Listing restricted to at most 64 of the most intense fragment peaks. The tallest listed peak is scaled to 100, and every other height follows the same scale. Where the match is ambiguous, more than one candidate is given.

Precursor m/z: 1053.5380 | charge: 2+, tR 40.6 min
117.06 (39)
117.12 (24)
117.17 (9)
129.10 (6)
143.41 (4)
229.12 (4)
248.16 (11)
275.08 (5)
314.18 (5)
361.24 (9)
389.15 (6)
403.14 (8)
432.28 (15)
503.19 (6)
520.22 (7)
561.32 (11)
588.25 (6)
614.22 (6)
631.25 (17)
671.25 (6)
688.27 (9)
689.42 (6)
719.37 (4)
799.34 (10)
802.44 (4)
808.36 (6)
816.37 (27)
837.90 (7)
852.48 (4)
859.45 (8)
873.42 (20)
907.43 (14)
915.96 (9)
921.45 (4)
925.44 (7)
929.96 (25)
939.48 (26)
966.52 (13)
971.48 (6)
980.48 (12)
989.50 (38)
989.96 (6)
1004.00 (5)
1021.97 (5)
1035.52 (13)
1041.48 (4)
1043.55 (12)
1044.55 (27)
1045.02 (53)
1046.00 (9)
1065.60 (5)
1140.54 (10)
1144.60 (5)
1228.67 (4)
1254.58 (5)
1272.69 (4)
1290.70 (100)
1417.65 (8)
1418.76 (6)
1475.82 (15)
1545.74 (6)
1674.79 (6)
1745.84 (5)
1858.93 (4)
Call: VEC(cam)NQGKPQVNYKEAITK (firm, 99%)
Molecular formula: C90H148N26O30S
Theoretical neutral mass: 2105.0575 Da
Error: +1.9 ppm
Matched intensity: 65%
Cleavages seen: 16 of 17
Measured neutral mass: 2105.061 Da
Fragment ions:
248.16 → y2
361.24 → y3
432.28 → y4
561.32 → y5
689.42 → y6
852.48 → y7
966.52 → y8
1065.60 → y9
1290.70 → y11
1475.82 → y13
802.44 → y14++
939.48 → y16++
1004.00 → y17++
229.12 → b2
389.15 → b3
503.19 → b4
631.25 → b5
688.27 → b6
816.37 → b7
1041.48 → b9
1140.54 → b10
1254.58 → b11
1417.65 → b12
1545.74 → b13
1674.79 → b14
837.90 → b14++
873.42 → b15++
929.96 → b16++
980.48 → b17++
129.10 → y1-H2O
1272.69 → y11-H2O
614.22 → b5-NH3
671.25 → b6-NH3
799.34 → b7-NH3
921.45 → b16-NH3++
971.48 → b17-H2O++
1045.02 → prec-NH3++
275.08 → int C(cam)N
314.18 → int QGK
403.14 → int C(cam)NQ

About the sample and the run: The digestion used trypsin. Data were collected with HCD fragmentation on Orbitrap Exploris 480.